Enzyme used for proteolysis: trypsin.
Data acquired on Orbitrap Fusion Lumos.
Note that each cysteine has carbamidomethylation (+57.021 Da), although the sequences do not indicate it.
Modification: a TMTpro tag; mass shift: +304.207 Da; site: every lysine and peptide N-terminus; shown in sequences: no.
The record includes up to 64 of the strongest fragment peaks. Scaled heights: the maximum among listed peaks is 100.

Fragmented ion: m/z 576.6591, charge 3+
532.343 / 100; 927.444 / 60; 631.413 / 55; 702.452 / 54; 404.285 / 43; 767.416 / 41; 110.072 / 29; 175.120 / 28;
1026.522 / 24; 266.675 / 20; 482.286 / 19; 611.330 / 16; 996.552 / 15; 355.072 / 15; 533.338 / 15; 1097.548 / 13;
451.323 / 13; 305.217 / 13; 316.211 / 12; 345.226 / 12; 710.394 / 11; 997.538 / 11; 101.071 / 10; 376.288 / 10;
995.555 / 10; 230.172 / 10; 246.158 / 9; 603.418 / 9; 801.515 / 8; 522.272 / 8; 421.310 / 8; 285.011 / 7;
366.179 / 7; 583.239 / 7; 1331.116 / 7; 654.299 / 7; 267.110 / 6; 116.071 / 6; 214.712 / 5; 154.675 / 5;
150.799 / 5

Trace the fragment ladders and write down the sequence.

The precursor m/z of 576.6591 at charge 3+ translates to a neutral mass of 1726.955 Da.

y series read C-terminus first; origin at water plus a proton (19.018):
y1 175.120: +156.102 = R
y2 246.158: +71.038 = A
y3 345.226: +99.068 = V
y4 482.286: +137.060 = H
y5 611.330: +129.044 = E
y6 710.394: +99.064 = V
y7 767.416: +57.022 = G
y8 927.444: +160.028 = C(+57.02)
y9 1026.522: +99.078 = V
y10 1097.548: +71.026 = A
Delta mass, final y ion to intact peptide (MH+): 630.41 = an unassigned stretch

b series, read from the N-terminus, beginning at a proton (1.007):
b1 404.285: +403.278 = V with the terminal +304.21
b2 532.343: +128.058 = Q
b3 631.413: +99.070 = V
b4 702.452: +71.039 = A
b5 801.515: +99.063 = V

The match is the peptide VQVAVCGVEHVAR. Its calculated mass is 1726.947 Da.

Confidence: high, 99%
Peak annotations:
101.071  Q immonium
110.072  H immonium
175.120  y1
246.158  y2
267.110  internal-EH
305.217  intact tag
345.226  y3
366.179  internal-VEH
376.288  a1
404.285  b1
482.286  y4
532.343  b2
603.418  a3
611.330  y5
631.413  b3
702.452  b4
710.394  y6
767.416  y7
801.515  b5
927.444  y8
1026.522  y9
1097.548  y10